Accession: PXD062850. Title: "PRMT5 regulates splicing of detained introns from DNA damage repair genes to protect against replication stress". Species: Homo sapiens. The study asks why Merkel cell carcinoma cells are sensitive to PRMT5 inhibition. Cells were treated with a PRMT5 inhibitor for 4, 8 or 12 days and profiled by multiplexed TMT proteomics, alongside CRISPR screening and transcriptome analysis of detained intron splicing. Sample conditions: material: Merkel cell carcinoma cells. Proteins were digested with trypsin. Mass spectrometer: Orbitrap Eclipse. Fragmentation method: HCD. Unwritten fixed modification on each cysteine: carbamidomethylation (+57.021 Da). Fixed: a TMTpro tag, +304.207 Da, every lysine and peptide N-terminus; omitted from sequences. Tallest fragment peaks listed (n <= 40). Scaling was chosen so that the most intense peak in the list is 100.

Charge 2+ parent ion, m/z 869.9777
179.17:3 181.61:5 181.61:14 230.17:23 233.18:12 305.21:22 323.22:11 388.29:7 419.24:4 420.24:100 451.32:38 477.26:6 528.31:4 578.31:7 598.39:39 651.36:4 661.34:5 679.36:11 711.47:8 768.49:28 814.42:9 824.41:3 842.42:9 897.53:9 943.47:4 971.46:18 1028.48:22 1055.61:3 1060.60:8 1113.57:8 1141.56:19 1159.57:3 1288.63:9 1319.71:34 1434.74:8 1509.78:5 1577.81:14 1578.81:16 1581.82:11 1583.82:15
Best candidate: N(+0.98)GTTYEGIFK (0.99)
Modifications: deamidation on N1
Formula: C67[13C]14H125N13[15N]4O24
Calculated monoisotopic mass: 1737.9434 Da
Explained intensity: 73%
Cleavages seen: 9 of 9
Marked peaks: {"y1": 451.32, "y2": 598.39, "y3": 711.47, "y4": 768.49, "y5": 897.53, "y6": 1060.60, "y9": 1319.71, "b1": 420.24, "b2": 477.26, "b3": 578.31, "b4": 679.36, "b5": 842.42, "b6": 971.46, "b7": 1028.48, "b8": 1141.56, "b9": 1288.63, "y9-18(2+)": 651.36, "b4-18": 661.34, "b5-18": 824.41, "a5": 814.42, "a6": 943.47, "a8": 1113.57, "whole tag": 305.21}